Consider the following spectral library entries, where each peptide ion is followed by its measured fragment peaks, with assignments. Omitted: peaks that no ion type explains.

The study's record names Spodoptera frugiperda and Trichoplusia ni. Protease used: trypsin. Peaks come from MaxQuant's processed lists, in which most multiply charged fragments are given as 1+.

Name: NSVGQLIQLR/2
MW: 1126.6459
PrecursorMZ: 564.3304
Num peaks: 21
159.11 2 int. SV-CO
174.09 10 a_2
175.12 8 y_1
184.07 5 b_2-H2O
186.09 2 int. GQ
187.11 1 int. SV
202.08 15 b_2
242.15 2 int. QL
283.14 10 b_3-H2O
284.12 5 b_3-NH3
285.16 2 int. VGQ
288.20 4 y_2
301.15 8 b_3
416.26 10 y_3
529.35 19 y_4
582.30 2 b_6-NH3
642.43 21 y_5
770.49 10 y_6
810.49 2 y_7-NH3
827.51 100 y_7
926.58 29 y_8
Assignment confidence: very high, 99%

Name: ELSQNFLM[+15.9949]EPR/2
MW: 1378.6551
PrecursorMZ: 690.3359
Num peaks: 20
120.08 21 imm F
175.12 12 y_1
215.14 100 a_2
216.10 28 int. SQ
225.12 22 b_2-H2O
243.13 31 b_2
262.12 7 int. NF
272.17 70 y_2
312.16 9 b_3-H2O
401.22 23 y_3
548.25 42 y_4
597.34 13 y_5-CH4SO
661.33 56 y_5
701.33 9 b_6-H2O
744.41 20 y_6-CH4SO
808.40 24 y_6
858.45 49 y_7-CH4SO
922.45 76 y_7
1073.54 33 y_9-CH4SO
1137.54 42 y_9
Assignment confidence: very high, 99%

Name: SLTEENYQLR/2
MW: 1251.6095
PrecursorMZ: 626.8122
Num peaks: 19
136.08 29 imm Y
173.13 60 a_2
175.12 7 y_1
201.12 26 b_2
203.10 11 int. TE-CO
226.08 17 int. EN-H2O
231.10 15 int. TE
244.09 27 int. EN
284.16 4 b_3-H2O
288.20 5 y_2
302.17 4 b_3
389.15 22 int. ENY-H2O
407.16 5 int. ENY
579.32 13 y_4
617.81 5 precursor-H2O++
693.37 30 y_5
822.41 62 y_6
951.45 40 y_7
1052.50 100 y_8
Assignment confidence: very high, 99%

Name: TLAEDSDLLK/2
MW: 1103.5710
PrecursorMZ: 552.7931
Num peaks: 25
129.10 4 y_1-H2O
130.09 3 y_1-NH3
147.11 6 y_1
157.13 2 int. LA-CO
173.09 3 int. AE-CO
185.13 2 int. LA
187.14 100 a_2
201.09 4 int. AE
215.14 19 b_2
260.20 6 y_2
286.18 2 b_3
300.08 1 int. DSD-H2O
314.17 2 int. LAE
316.11 2 int. AED
316.15 3 int. SDL
318.09 4 int. DSD
373.28 5 y_3
431.18 4 int. DSDL
447.14 2 int. EDSD
488.31 2 y_4
575.34 6 y_5
690.37 7 y_6
801.40 2 y_7-H2O
819.41 7 y_7
890.45 26 y_8
Assignment confidence: very high, 99%